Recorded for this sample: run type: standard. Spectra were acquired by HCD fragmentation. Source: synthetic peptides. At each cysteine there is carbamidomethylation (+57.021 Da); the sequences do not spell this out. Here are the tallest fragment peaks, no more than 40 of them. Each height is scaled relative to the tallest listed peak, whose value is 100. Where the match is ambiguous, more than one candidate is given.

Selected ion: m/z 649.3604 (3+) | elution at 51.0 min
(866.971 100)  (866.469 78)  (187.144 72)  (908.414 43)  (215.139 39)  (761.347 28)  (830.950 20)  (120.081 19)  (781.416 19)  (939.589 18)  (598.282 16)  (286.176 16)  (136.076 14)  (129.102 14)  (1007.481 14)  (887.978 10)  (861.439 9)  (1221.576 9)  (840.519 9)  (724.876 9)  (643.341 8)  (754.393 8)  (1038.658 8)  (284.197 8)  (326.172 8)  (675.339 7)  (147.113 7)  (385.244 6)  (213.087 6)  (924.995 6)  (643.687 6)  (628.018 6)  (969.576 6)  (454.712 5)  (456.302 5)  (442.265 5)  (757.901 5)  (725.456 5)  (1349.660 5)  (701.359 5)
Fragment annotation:
ion	m/z
Imm-F	120.08
y_1-H2O	129.10
Imm-Y	136.08
y_1	147.11
a_2	187.14
b_2	215.14
internal-LAV	284.20
b_3	286.18
b_4	385.24
internal-VKDV	442.27
y_7++	454.71
y_5	598.28
prec-NH3+++	643.69
y_11++	675.34
y_12++	724.88
y_6	761.35
y_13++	781.42
y_14++	830.95
b_8	840.52
y_15++	866.47
y_15++ 13C	866.97
y_7	908.41
b_9	939.59
y_8	1007.48
b_10	1038.66
y_10	1221.58
Candidates, best first: {"TLAVLVKDVVFYNSYSK": "99%"}
PTMs: none
Elemental formula: C92H144N20O26
Bonds covered: 12 of 16
Measured neutral mass: 1945.059 Da